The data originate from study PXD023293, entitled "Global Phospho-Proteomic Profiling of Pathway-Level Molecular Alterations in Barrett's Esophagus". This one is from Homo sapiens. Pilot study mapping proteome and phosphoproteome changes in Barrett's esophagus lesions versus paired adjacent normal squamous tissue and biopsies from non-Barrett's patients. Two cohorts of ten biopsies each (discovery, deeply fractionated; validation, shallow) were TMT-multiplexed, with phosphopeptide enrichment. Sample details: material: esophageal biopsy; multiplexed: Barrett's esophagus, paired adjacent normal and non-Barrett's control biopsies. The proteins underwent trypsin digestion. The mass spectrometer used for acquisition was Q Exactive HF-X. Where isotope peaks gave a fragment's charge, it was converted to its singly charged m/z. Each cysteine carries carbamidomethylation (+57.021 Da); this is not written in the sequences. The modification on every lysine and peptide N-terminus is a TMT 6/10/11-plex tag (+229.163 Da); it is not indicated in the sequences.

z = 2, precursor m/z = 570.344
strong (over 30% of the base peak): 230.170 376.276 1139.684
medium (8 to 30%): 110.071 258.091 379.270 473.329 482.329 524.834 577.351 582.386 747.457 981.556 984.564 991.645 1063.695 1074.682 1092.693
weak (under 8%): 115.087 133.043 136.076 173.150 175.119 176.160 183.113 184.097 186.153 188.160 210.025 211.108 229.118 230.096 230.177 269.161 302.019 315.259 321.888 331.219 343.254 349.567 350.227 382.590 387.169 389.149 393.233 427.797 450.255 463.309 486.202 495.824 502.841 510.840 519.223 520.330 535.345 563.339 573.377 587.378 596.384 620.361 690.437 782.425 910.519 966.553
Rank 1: YGLGGSK (prob. 0.99)
Elemental formula: C46[13C]8H88N10[15N]2O14 | Theoretical neutral mass: 1138.6752 Da | Matched intensity: 42% | Cleavages seen: 6 of 6 | Measured neutral mass: 1138.673 Da | Cleavage: one end was not made by the enzyme | Order not shown by the fragments: none
Peaks accounted for: imm Y at 136.076, whole tag at 230.170, y(1) at 376.276, b(1) at 393.233, b(2) at 450.255, y(2) at 463.309, y(3) at 520.330, a(3) at 535.345, b(3) at 563.339, y(4) at 577.351, b(4) at 620.361, y(5) at 690.437, y(6) at 747.457, prec at 1139.684